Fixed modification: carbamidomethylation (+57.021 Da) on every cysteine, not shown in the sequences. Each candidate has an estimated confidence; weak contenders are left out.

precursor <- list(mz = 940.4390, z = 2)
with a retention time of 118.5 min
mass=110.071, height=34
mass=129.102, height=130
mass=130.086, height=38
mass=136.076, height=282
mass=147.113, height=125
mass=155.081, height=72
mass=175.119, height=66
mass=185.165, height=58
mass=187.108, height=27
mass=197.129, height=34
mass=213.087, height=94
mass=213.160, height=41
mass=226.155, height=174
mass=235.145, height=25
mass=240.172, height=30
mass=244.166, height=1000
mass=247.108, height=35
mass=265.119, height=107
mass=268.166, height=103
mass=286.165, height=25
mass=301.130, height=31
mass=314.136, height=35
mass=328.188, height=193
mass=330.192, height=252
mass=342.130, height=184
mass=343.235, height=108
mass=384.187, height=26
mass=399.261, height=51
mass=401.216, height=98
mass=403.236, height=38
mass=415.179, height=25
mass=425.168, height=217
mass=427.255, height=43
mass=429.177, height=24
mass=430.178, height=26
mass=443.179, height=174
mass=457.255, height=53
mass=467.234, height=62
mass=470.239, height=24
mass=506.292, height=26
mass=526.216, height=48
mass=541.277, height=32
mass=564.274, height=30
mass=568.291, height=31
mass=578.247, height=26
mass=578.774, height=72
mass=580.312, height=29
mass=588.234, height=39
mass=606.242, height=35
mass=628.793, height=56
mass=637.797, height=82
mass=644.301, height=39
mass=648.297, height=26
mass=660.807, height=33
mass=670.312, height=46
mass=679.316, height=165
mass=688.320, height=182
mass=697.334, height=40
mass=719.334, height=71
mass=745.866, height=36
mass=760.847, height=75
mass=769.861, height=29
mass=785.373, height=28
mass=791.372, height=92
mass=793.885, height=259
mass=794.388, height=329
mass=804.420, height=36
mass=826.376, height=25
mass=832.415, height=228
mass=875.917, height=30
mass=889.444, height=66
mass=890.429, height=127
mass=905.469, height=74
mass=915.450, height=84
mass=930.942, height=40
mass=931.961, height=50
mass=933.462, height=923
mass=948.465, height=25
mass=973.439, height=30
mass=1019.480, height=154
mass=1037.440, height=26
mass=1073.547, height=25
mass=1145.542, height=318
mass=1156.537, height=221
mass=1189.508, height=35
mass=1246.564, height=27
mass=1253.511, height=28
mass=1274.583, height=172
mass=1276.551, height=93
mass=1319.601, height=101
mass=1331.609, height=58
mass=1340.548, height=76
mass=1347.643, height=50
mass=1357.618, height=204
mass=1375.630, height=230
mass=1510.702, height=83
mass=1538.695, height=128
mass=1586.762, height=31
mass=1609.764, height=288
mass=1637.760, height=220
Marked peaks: y1 +K 147.113 | y4 +HAD 470.239 | y5 +A 541.277 | y9 1037.440 | y11 +SE 1253.511 | y12 +S 1340.548 | b2 +VL 213.160 | b3 +D 328.188 | b4 +V 427.255 | y1-H2O 129.102 | y1-NH3 130.086 | y8-CH4SO 826.376 | y9-CH4SO 973.439 | y11-CH4SO 1189.508 | y12-CH4SO 1276.551 | a2 185.165 | a4 399.261 | imm. H 110.071
Leading candidate: VLDVISSEFSM[Oxidation]DAHADK
Probability: 90%
Runners-up: none close
Modifications: oxidation on M11 | Formula: C80H126N20O30S | Precursor error: -1.9 ppm | Explained intensity: 10% | Backbone bonds with an ion: 9 of 16 | Taxon: Mycobacterium tuberculosis | Order not shown by the fragments: V1-L2, S7-E8, F9-D12, H14-D16
Probably co-isolated: EYPGLYHEVFNEPER/2 at m/z 939.94, with y1 175.119 | y3 401.216 | y5 644.301 | y6 791.372 | y8 1019.480 | y9 1156.537 | y10 1319.601 | y13 1586.762

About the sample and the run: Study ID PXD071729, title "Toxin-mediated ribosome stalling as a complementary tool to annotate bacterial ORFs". Organism of origin: Mycobacterium tuberculosis H37Rv. The enzyme used for digestion was trypsin. The instrument was Orbitrap Eclipse.